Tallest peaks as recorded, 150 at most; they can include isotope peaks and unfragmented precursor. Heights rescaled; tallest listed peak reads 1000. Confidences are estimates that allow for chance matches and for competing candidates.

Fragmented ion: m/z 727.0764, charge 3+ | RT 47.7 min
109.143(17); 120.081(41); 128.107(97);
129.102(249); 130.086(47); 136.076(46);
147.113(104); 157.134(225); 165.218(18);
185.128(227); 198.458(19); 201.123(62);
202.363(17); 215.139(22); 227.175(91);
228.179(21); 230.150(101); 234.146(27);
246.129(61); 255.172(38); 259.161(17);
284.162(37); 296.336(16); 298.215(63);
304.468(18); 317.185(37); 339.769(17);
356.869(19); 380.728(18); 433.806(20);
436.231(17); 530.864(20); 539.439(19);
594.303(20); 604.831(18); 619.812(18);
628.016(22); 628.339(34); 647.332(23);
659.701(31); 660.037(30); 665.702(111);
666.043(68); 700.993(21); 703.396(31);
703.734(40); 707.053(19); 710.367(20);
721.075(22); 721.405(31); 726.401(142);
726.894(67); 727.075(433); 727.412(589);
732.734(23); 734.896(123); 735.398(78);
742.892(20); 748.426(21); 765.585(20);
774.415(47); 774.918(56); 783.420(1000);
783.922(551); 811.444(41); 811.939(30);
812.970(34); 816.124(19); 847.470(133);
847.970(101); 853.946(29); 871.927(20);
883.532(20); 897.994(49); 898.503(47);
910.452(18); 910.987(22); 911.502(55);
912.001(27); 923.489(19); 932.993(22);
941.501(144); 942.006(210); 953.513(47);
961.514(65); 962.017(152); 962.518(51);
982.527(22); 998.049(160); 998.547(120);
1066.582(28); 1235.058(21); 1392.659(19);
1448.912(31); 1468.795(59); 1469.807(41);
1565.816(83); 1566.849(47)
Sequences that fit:
* AILSTKPPGTFLLRFSESSK | 99%
Modified residues: none
Monoisotopic mass: 2178.2049 Da
Precursor mass error: +1.2 ppm
Protein match: Signal transducer and activator of transcription 3 (STAT3, P40763)
Taxon: Homo sapiens
Stretches of unproven order: P8-F11, L13-S18
Annotated peaks: 783.420 is y_14^2+, 727.412 is precursor^3+ isotope, 783.922 is y_14^2+ isotope, 727.075 is precursor^3+, 129.102 is y_1-H2O, 185.128 is b_2, 157.134 is a_2, 942.006 is y_17^2+ isotope, 998.049 is y_18^2+, 941.501 is y_17^2+, 847.470 is y_15^2+, 734.896 is y_13^2+, 998.547 is y_18^2+ isotope, 665.702 is y_18^3+, 147.113 is y_1, 230.150 is internal-TK, 847.970 is y_15^2+ isotope, 227.175 is internal-IL, 1565.816 is y_14, 735.398 is y_13^2+ isotope, 298.215 is b_3, 201.123 is internal-LS, 1468.795 is y_13, 774.918 is y_14-NH3^2+, 897.994 is y_16^2+, 130.086 is y_1-NH3, 774.415 is y_14-H2O^2+, 898.503 is y_16^2+ isotope, 953.513 is y_8, 1469.807 is y_13 isotope, 120.081 is immonium F, 703.734 is y_19^3+ isotope, 317.185 is internal-STK, 812.970 is b_15-H2O^2+, 703.396 is y_19^3+, 721.405 is precursor-H2O^3+ isotope, 1066.582 is y_9, 234.146 is y_2, 721.075 is precursor-H2O^3+, 932.993 is y_17-NH3^2+, 228.179 is internal-IL isotope

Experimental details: Species: Homo sapiens. Digestion: trypsin. The fragments were produced by HCD.